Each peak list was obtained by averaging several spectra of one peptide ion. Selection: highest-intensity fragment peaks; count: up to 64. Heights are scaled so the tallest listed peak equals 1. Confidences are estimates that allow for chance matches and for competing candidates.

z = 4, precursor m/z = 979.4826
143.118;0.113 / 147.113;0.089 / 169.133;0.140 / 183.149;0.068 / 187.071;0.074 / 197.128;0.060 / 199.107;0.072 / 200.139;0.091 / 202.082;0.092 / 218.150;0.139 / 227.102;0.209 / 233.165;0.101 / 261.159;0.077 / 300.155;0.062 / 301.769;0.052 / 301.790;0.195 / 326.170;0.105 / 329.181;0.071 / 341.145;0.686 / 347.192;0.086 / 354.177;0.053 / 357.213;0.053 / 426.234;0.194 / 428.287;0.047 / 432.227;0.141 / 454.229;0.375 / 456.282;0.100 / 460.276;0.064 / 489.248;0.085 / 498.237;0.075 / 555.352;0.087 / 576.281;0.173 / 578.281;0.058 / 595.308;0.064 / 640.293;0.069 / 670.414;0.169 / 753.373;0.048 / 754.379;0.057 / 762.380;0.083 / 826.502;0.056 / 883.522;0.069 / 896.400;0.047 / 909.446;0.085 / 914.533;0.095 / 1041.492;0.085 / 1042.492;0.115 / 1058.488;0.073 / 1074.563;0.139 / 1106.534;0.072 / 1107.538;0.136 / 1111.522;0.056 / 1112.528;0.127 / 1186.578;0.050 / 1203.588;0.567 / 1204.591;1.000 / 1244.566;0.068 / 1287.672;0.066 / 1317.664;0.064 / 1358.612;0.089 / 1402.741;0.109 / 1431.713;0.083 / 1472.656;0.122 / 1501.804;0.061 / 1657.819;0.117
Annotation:
147.113  y1
432.227  y4
489.248  y5
576.281  y6
762.380  y8
909.446  y9
1111.522  y11
Candidate sequences:
* Q[-17.0265]APGTLIGASRDEDELPVKGISNLNNMAMFSVSGPGMK	60%

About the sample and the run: organism=Escherichia coli. Frag. method: HCD.